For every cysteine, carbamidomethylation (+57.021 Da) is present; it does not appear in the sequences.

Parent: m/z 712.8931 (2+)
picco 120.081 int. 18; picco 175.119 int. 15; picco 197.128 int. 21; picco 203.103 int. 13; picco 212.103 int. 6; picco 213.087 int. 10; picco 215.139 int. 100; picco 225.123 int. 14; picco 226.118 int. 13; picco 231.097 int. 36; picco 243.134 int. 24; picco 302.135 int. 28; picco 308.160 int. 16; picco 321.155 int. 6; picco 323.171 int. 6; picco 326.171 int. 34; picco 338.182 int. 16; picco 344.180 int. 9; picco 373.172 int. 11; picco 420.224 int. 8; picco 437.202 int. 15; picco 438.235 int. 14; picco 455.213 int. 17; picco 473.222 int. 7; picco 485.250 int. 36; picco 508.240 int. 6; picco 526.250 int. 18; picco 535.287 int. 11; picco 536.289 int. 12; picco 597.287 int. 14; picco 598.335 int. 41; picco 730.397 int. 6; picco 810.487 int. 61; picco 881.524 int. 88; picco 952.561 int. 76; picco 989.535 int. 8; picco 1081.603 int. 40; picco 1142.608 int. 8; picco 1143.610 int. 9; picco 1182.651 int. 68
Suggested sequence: EITEAAVLLFYR
Estimated probability: 0.99
Mods: none
Molecular formula: C67H105N15O19
Monoisotopic mass: 1423.7711 Da
Precursor error: +0.4 ppm
Matched intensity: 83%
Bonds covered: 9 of 11
Annotation:
120.08	Imm-F
175.12	y1
203.10	int(TE-28)
213.09	int(TE-18)
215.14	a2
225.12	b2-18
231.10	int(TE)
243.13	b2
302.14	int(TEA)
321.16	y2-17
326.17	b3-18
338.18	y2
344.18	b3
373.17	int(TEAA)
455.21	b4-18
473.22	b4
485.25	y3
526.25	b5-18
597.29	b6-18
598.34	y4
810.49	y6
881.52	y7
952.56	y8
1081.60	y9
1182.65	y10

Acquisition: The sample: organism: human gut microbiota; material: fecal microbes (stool). For digestion, trypsin was used. Tandem mass spectra were obtained on Orbitrap Fusion by means of HCD fragmentation.